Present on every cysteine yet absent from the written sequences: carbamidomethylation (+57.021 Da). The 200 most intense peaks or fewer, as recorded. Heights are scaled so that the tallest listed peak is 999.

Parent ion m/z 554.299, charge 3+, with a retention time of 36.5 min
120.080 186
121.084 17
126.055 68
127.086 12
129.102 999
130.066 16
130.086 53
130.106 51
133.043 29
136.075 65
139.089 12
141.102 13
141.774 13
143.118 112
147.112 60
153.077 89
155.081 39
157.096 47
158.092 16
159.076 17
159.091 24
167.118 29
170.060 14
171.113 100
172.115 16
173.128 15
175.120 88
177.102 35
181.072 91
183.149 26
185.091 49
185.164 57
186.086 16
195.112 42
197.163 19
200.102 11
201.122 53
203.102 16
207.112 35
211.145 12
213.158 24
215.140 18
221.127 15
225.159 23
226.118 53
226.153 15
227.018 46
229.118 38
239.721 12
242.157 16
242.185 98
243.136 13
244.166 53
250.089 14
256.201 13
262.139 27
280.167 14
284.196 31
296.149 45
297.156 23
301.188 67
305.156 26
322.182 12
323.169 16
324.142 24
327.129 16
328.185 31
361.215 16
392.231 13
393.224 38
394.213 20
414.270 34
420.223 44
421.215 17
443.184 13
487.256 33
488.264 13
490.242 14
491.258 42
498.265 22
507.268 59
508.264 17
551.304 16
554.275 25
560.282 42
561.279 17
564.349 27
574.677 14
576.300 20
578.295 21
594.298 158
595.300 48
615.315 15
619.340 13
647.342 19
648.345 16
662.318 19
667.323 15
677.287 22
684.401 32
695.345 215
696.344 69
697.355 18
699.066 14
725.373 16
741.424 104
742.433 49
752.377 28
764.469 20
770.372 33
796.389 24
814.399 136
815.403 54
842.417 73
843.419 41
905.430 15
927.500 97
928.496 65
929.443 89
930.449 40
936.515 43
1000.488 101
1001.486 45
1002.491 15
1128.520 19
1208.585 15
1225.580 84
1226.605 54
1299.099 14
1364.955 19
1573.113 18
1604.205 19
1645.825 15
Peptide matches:
* LKPPPQASFTSNAFR (99%)
Mods: none; Theoretical neutral mass: 1659.8733 Da; Share of listed intensity explained: 29%; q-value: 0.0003; Taxon: Homo sapiens
Peak assignments: imm. F (120.080); imm. F M+1 (121.084); y1-NH3 (158.092); y1 (175.120); b2-NH3 (225.159); b2 (242.185); int(PQA) (297.156); y2-NH3 (305.156); y2 (322.182); int(PPQ) (323.169); y3 (393.224); int(PPPQ) (420.223); y4-NH3 (490.242); int(PPPQA) (491.258); y4 (507.268); y5-H2O (576.300); int(PPPQAS) (578.295); y5 (594.298); y5 M+1 (595.300); y6 (695.345); y6 M+1 (696.344); y7 (842.417); y7 M+1 (843.419); y8 (929.443); y8 M+1 (930.449); y9 (1000.488); y9 M+1 (1001.486); y9 M+2 (1002.491); y10 (1128.520); y11-NH3 (1208.585); y11 (1225.580)

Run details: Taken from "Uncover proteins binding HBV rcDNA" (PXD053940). The sample was obtained from Homo sapiens. Conditions of this sample: strain: HepG2-NTCP-K7; material: cell extract; time: 5 min; extract: streptavidin bead pull-down, urea elution. Proteolysis was carried out with trypsin. Recorded with HCD fragmentation (instrument: Orbitrap Exploris 480).